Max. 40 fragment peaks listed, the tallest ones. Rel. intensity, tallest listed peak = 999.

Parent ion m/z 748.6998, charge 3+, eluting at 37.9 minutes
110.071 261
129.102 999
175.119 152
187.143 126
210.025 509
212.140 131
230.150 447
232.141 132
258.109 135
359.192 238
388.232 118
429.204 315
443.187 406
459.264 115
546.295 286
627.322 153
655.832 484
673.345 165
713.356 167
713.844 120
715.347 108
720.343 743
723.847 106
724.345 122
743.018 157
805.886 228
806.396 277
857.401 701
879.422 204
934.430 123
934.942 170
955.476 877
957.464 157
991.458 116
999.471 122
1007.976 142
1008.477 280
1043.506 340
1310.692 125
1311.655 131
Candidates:
1. TKEQFGQDGPITVHC[Carbamidomethyl]SAGVGR - near certain, 99%
Chemical formula: C94H150N30O32S
Calculated monoisotopic mass: 2243.0753 Da
Explained intensity: 44%
Neutral mass: 2243.078 Da
Order not shown by the fragments: T1-K2, G6-Q7, P10-I11, T12-C15, G18-V19
Interpreted peaks:
110.071 261 imm. H
129.102 999 ?
175.119 152 y1
187.143 126 ?
210.025 509 ?
212.140 131 b2-H2O
230.150 447 b2
232.141 132 y2
258.109 135 int(EQ)
359.192 238 b3
388.232 118 y4
429.204 315 ?
443.187 406 ?
459.264 115 y5
546.295 286 y6
627.322 153 y12^2+
655.832 484 y13^2+
673.345 165 ?
713.356 167 y14^2+
713.844 120 ?
715.347 108 ?
720.343 743 ?
723.847 106 ?
724.345 122 ?
743.018 157 precursor-NH3^3+
805.886 228 y16^2+
806.396 277 ?
857.401 701 ?
879.422 204 y17^2+
934.430 123 b8
934.942 170 y18-NH3^2+
955.476 877 ?
957.464 157 ?
991.458 116 b9
999.471 122 y19-NH3^2+
1007.976 142 y19^2+
1008.477 280 y19^2+ 13C
1043.506 340 y10
1310.692 125 ?
1311.655 131 ?

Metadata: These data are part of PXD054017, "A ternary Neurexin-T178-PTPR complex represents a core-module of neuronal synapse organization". Species listed for the study: Mus musculus and Rattus norvegicus. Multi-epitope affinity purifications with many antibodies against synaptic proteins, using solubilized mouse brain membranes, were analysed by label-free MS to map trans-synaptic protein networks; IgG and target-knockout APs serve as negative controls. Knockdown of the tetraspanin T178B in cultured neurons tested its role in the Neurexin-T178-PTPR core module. Protease used: trypsin.